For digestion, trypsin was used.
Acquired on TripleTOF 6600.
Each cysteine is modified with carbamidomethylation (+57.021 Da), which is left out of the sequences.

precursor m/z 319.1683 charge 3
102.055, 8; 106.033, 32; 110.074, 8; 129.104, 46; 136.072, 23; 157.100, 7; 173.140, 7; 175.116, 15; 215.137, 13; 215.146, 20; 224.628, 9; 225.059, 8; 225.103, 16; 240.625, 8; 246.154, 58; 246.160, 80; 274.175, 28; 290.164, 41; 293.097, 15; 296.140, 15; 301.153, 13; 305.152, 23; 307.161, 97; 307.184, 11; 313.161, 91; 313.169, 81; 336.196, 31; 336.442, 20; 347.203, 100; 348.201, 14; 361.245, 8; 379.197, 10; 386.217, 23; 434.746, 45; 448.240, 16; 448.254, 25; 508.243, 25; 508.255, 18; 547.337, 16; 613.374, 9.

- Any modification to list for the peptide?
  No, there is none to report.

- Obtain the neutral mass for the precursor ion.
  954.483 Da = 3 × (m/z − 1.00728).

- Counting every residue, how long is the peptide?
  A total of 8 residues.

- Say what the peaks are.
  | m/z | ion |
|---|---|
| 347.203 | y3 |
| 313.161 | prec-18^3+ |
| 246.154 | y2 |
| 434.746 | y7^2+ |
| 508.243 | b4 |
| 448.254 | y4 |
| 305.152 | b5^2+ |
| 175.116 | y1 |
| 296.140 | b5-18^2+ |
| 348.201 | y3 isotope |
| 379.197 | b3 |
| 224.628 | y4^2+ |
| 102.055 | E immonium |

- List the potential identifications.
  SKYETTAR
How sure: 0.99
Could also be: none

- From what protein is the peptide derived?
  UBC core domain-containing protein (VitviT2T_025274, A0ABY9DIJ4), residues 170 to 177 (shared; other genes: 3).

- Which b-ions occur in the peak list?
  b3, b4 and b5.

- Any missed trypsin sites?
  Missed sites: 1, after K2.

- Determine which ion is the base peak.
  Ion: y3. m/z: 347.203. Corresponds to the last 3 residues (TAR), charge 1+.